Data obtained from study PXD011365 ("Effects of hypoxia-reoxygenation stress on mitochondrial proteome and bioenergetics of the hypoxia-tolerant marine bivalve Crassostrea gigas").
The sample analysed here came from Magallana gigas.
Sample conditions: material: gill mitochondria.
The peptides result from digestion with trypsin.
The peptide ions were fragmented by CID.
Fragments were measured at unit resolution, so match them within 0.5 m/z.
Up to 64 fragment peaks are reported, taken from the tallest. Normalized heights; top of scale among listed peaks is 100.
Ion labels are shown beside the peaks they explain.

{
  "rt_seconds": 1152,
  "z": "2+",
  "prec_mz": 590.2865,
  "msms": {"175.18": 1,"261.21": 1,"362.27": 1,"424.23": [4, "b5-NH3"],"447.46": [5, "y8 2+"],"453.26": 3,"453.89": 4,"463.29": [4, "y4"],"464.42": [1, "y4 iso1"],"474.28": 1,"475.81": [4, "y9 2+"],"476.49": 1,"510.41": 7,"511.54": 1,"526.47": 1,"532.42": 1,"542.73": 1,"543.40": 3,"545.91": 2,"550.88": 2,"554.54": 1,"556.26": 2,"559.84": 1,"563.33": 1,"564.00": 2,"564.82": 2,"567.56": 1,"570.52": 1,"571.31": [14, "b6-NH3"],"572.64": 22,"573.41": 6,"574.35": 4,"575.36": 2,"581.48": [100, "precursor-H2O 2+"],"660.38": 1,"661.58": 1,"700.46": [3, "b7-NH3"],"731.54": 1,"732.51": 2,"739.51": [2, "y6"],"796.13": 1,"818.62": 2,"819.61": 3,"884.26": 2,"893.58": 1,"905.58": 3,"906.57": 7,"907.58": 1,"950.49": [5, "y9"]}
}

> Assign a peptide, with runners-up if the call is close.
QTGPGFETTNK, probability 0.99

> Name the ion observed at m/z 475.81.
It is y9 2+ at m/z 475.81: the last 9 residues (GPGFETTNK), charge 2+.

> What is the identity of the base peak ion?
Peak m/z 581.48 -> precursor-H2O 2+: the whole peptide after loss of water.

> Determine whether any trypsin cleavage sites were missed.
Missed cleavages: none.

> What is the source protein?
Uncharacterized protein (A0A8W8K3S2), residues 176 to 186 (not unique: other genes encoding it, 4).